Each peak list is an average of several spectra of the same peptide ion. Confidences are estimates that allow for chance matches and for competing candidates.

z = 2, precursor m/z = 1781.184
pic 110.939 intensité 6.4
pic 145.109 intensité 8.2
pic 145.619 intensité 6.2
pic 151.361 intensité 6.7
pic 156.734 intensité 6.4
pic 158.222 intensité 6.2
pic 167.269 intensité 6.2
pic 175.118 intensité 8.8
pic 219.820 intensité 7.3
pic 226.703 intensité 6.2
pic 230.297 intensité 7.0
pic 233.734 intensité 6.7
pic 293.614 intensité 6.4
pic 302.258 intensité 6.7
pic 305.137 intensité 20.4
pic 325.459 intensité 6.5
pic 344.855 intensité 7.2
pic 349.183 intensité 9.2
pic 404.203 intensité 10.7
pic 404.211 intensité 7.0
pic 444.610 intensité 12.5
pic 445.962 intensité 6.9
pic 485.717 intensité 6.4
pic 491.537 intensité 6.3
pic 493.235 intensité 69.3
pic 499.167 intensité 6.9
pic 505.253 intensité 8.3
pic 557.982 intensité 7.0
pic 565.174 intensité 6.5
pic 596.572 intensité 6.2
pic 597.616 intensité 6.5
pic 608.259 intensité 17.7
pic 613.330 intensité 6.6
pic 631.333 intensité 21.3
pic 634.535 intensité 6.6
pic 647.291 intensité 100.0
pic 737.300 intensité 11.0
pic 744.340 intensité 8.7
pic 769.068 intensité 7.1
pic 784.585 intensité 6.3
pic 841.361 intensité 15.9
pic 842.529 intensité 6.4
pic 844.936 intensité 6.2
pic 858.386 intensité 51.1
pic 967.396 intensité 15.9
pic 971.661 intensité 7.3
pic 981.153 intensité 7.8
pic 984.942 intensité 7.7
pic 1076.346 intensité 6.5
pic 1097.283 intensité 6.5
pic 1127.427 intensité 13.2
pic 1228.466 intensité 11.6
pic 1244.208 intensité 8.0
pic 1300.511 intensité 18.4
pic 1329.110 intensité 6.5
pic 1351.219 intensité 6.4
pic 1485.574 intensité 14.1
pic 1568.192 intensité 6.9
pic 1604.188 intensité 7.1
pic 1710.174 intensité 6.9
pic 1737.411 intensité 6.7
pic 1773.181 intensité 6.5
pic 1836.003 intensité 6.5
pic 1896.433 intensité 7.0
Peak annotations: y1+ (175.118) | y3+ (349.183) | y5+ (493.235) | y6+ (608.259) | y7+ (737.300) | y9+ (967.396) | y10+ (1127.427) | y11+ (1228.466) | y14+ (1485.574) | b1+ (305.137) | b2+ (404.211) | b4+ (647.291) | b5+ (744.340) | b6+ (858.386) | b6-NH3+ (841.361) | a3+ (505.253) | cleaved tag (145.109)
Peptide: (itraq4)-C(cam)VENPNPTC(cam)NENNGGC(cam)DADATC(cam)TEEDSGSSR (probable)
Modifications: an iTRAQ 4-plex tag on the N-terminus, carbamidomethylation on C1, carbamidomethylation on C9, carbamidomethylation on C16 and carbamidomethylation on C22 | Molecular formula: C130[13C]3H209N44[15N]O62S4 | Monoisotopic mass: 3560.3539 Da

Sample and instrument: The material is from Plasmodium falciparum. Fragment ions were generated by HCD.